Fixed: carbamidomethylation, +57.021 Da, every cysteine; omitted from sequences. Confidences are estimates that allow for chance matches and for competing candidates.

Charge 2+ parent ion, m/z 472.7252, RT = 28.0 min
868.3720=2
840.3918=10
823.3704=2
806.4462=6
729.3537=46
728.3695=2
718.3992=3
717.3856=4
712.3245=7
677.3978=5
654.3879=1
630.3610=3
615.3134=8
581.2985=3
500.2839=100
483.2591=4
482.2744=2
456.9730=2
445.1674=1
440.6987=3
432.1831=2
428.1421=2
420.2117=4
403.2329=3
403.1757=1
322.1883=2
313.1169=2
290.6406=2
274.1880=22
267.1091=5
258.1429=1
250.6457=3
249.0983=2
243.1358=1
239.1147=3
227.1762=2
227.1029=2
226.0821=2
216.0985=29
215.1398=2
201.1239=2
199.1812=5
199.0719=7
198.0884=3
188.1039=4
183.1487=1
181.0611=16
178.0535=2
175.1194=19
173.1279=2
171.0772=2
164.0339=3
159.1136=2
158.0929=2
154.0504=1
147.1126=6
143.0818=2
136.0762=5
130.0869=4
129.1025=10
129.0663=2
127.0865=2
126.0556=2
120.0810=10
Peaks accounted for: 175.1194 -> y1+ +R, 274.1880 -> y2+ +V, 403.2329 -> y3+ +E, 500.2839 -> y4+ +P, 250.6457 -> y4++, 615.3134 -> y5+ +D, 729.3537 -> y6+ +N, 216.0985 -> b2+ +SQ, 445.1674 -> b4+ +ND, 158.0929 -> y1-NH3+, 482.2744 -> y4-H2O+, 483.2591 -> y4-NH3+, 712.3245 -> y6-NH3+, 840.3918 -> y7-NH3+, 198.0884 -> b2-H2O+, 199.0719 -> b2-NH3+, 313.1169 -> b3-NH3+, 428.1421 -> b4-NH3+, 188.1039 -> a2+, 227.1029 -> internal PE
Plausible peptides:
1) SQNDPEVR (99%)
Mods: none; Theoretical neutral mass: 943.4359 Da; Mass error: -0.1 ppm; Share of listed intensity explained: 66%; Bonds covered: 6 of 7; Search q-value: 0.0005; Observed mass: 943.436 Da; Cleavage: one end was not made by the enzyme; Residues the ladder does not order: S1-Q2

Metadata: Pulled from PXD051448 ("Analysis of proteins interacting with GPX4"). The sample material stems from Homo sapiens. Experimental condition: strain: A375; material: cell lysate; genotype: empty vector; extract: anti-Flag immunoprecipitation. Enzymatic digestion was performed using trypsin. Fragmentation by HCD; spectra measured on LTQ Orbitrap.